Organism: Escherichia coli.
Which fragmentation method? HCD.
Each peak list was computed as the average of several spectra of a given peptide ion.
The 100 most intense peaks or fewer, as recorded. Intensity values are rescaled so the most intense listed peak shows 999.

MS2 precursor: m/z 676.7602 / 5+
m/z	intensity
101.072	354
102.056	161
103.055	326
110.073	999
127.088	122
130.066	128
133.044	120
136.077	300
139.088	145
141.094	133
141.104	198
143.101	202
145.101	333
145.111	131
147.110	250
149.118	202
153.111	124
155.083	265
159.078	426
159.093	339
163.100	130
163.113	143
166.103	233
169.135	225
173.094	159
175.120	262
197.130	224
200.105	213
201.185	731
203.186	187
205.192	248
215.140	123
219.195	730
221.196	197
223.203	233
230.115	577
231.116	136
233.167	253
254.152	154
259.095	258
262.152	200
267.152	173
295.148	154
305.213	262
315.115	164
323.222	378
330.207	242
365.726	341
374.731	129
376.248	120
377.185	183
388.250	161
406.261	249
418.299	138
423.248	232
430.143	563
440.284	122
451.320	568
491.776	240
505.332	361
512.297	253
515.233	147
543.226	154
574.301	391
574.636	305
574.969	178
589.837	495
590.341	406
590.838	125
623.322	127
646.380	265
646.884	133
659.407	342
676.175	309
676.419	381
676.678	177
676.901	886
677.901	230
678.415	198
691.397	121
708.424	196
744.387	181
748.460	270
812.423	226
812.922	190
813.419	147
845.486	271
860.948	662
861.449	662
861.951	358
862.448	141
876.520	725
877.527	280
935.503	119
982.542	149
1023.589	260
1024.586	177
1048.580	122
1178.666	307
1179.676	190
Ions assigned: 451.320 y1 +K[+304.2054] | 708.424 y3 +QE | 845.486 y4 +H | 423.248 y4(2+) | 982.542 y5 +H | 491.776 y5(2+) | 1178.666 y7 +PV | 589.837 y7(2+) | 646.380 y8(2+) +I | 812.423 y11(2+) +GC[+57.0215]D | 860.948 y12(2+) +P | 574.301 y12(3+) | 623.322 y13(3+) +F | 406.261 b1 +[+304.2054]-T | 505.332 b2 +V | 748.460 b5 +ATA | 876.520 b6 +Q | 1023.589 b7 +F | 691.397 y3-NH3 | 659.407 b4-H2O | 230.115 int. TGA | 315.115 int. PGC[+57.0215] | 377.185 int. TGAF | 430.143 int. PGC[+57.0215]D | 543.226 int. PGC[+57.0215]DI | 101.072 Imm-Q | 102.056 Imm-E | 110.073 Imm-H | 133.044 Imm-C(cam) | 305.213 cleaved tag | 231.116 int. TGA isotope | 574.636 y12(3+) isotope | 574.969 y12(3+) 2nd isotope | 590.341 y7(2+) isotope | 590.838 y7(2+) 2nd isotope | 646.884 y8(2+) isotope | 812.922 y11(2+) isotope | 813.419 y11(2+) 2nd isotope | 861.449 y12(2+) isotope | 861.951 y12(2+) 2nd isotope | 862.448 y12(2+) 3rd isotope | 877.527 b6 isotope | 1024.586 b7 isotope | 1179.676 y7 isotope
Candidate peptides:
1. [+304.2054]-TVATAQFFITGAFPGC[+57.0215]DIPVHHQEK[+304.2054]	99%
PTMs: an iTRAQ 8-plex tag on the N-terminus, carbamidomethylation on C16 and an iTRAQ 8-plex tag on K25; Share of listed intensity explained: 50%; Bond coverage: 14 of 24; Protein's organism: Escherichia coli; Order not fixed by the main ion series: A3-A5, F8-A12, G15-D17, P19-V20, Q23-E24